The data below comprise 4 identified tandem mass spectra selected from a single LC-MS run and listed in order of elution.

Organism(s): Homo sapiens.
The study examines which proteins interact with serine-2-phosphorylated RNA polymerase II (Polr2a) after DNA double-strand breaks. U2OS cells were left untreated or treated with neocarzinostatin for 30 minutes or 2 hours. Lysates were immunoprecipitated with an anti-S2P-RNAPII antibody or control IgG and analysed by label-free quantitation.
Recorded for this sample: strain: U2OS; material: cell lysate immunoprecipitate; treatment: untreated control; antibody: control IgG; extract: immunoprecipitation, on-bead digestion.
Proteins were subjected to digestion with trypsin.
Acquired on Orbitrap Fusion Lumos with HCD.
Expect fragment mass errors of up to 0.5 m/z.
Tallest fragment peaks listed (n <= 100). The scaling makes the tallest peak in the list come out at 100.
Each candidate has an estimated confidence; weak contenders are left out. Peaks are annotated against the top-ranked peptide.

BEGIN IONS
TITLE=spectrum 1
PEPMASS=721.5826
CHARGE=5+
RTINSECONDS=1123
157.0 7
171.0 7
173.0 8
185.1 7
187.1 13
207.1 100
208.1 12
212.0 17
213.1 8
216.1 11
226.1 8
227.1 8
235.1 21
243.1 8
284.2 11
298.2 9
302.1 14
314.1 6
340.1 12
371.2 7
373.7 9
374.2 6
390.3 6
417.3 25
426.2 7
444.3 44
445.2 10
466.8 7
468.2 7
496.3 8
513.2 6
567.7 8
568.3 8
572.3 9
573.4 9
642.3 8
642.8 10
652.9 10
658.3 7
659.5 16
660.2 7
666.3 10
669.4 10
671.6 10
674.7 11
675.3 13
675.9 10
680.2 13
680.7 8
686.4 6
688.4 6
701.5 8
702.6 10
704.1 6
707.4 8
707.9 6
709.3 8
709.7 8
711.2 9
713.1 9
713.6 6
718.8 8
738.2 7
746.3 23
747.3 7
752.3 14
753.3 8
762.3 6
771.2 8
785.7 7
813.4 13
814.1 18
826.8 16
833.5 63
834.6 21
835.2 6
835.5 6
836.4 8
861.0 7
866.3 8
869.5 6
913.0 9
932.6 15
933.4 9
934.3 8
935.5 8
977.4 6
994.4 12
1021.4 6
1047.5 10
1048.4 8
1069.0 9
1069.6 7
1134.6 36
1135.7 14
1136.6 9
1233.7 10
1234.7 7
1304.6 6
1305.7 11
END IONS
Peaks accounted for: a2 207.1 | b2 235.1 | b3-H2O 314.1 | y7²⁺ 373.7 | y8²⁺ 417.3 | y4-H2O 426.2 | y4 444.3 | y4 M+1 445.2 | y9²⁺ 466.8 | y5 572.3 | y13²⁺ 652.9 | y6 659.5 | y7 746.3 | y7 M+1 747.3 | y8 833.5 | y8 M+1 834.6 | y9 932.6 | y9 M+1 933.4 | y10 1047.5 | y10 M+1 1048.4 | y11 1134.6 | y11 M+1 1135.7 | y12 1233.7 | y12 M+1 1234.7 | y13 1304.6
Best candidate: AYPNKGVGQANKPDETSKTSILAVSDVSSSKPSIK
How sure: 90%
PTMs: none
Chemical formula: C155H259N43O55
Species: Homo sapiens
Observed mass: 3602.877 Da
Residues whose order the peaks leave open: A1-Y2, P3-L22, P32-K35

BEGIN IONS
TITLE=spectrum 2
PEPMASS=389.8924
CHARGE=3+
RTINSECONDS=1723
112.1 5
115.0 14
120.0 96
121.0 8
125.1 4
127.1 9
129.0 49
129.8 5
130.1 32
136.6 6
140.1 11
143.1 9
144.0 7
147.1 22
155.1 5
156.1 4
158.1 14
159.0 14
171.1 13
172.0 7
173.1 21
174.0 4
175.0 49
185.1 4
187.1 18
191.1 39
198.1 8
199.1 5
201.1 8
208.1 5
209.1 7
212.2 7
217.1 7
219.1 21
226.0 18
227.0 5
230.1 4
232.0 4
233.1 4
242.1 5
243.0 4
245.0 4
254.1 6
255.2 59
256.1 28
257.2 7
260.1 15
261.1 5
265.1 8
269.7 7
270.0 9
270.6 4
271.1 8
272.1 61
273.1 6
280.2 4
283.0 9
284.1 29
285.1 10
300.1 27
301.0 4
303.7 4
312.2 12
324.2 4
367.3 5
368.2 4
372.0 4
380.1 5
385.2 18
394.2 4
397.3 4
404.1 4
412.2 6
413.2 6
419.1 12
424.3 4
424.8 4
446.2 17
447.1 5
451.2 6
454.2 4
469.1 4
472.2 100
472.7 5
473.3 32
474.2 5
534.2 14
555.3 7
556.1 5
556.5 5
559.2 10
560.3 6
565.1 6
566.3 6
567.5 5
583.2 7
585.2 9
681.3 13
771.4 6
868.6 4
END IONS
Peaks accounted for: y1-NH3 158.1 | immonium W 159.0 | y1 175.0 | y2-H2O 254.1 | y2 272.1 | b3-NH3 or b5-H2O²⁺ 283.0 | b3 300.1 | b4-NH3 380.1 | y3 385.2 | b4 397.3 | y4-H2O 454.2 | y4 472.2 | b5 583.2 | y5 585.2 | y6 771.4
Best candidate: GNKPWISLPR
How sure: 99%
PTMs: none
Chemical formula: C54H86N16O13
Observed mass: 1166.655 Da
Residues whose order the peaks leave open: G1-K3

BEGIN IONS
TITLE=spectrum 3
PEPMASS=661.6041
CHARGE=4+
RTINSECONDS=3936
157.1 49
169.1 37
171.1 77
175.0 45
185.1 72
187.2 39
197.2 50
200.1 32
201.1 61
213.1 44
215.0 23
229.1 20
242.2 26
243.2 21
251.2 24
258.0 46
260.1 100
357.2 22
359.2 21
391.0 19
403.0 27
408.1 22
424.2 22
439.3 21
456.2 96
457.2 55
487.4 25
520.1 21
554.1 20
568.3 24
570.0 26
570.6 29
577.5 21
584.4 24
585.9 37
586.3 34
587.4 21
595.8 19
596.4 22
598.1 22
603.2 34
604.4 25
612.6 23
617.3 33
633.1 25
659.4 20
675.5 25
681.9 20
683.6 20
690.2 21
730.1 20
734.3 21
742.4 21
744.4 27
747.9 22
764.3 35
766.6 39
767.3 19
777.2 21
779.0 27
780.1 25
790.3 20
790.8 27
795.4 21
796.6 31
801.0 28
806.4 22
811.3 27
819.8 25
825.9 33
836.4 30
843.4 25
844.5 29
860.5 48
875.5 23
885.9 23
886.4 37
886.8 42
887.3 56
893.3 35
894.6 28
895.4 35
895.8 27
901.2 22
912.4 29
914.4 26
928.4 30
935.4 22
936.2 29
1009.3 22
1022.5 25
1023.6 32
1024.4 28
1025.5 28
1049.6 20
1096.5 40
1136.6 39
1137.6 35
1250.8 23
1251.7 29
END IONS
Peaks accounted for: b2 171.1 | y2-H2O 242.2 | b3 258.0 | y2 260.1 | y3 359.2 | y4-NH3 439.3 | y4 456.2 | y5 603.2 | y11²⁺ 690.2 | y6 766.6 | b16²⁺ 875.5 | y7 894.6 | y17²⁺ 1022.5 | y8 1023.6 | y9 1136.6 | y9 M+1 1137.6 | y10 1250.8
Best candidate: GISPMNRPPLSDKNIEQYFPVLK
How sure: 99%
PTMs: none
Chemical formula: C120H191N31O34S
Species: Homo sapiens
Observed mass: 2642.387 Da
Residues whose order the peaks leave open: G1-I2, P4-N6, R7-D12, L22-K23

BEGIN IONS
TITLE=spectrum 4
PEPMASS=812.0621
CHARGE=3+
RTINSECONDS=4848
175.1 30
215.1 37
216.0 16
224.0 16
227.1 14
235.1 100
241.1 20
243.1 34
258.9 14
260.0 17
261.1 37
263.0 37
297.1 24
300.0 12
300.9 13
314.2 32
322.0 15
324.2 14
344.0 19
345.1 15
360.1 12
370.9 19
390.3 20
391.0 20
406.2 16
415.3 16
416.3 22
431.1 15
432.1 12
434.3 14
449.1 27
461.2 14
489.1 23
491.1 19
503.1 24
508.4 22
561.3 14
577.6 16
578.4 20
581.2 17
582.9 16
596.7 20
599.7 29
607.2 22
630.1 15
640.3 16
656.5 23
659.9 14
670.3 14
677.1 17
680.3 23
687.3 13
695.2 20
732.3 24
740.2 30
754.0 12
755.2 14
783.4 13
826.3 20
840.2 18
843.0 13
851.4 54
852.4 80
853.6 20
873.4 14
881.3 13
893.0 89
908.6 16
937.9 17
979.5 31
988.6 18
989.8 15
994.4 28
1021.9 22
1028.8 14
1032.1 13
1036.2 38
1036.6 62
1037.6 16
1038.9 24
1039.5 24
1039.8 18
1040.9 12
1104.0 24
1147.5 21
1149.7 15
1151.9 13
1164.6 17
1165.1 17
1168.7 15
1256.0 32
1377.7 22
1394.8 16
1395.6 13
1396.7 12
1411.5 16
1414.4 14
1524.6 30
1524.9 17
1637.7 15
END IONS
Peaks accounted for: y1 175.1 | a2 235.1 | b2 263.0 | y2 322.0 | b4-H2O 431.1 | b4 449.1 | y4 508.4 | y10²⁺ 582.9 | y5 607.2 | b14-H2O²⁺ 783.4 | y7 851.4 | y15²⁺ 893.0 | y8 979.5 | y18²⁺ 1021.9 | y9 1036.6 | y9 M+1 1037.6 | y10-NH3 1147.5 | y10 1164.6 | y12-NH3 1377.7 | y12 1394.8 | y12 M+1 1395.6
Best candidate: DFEGMAFLETEQGKPFVSVFR
How sure: 99%
PTMs: none
Chemical formula: C112H164N26O33S
Species: Homo sapiens
Observed mass: 2433.164 Da
Residues whose order the peaks leave open: D1-F2, M5-A6, F7-E9, T10-E11, P15-F16, S18-V19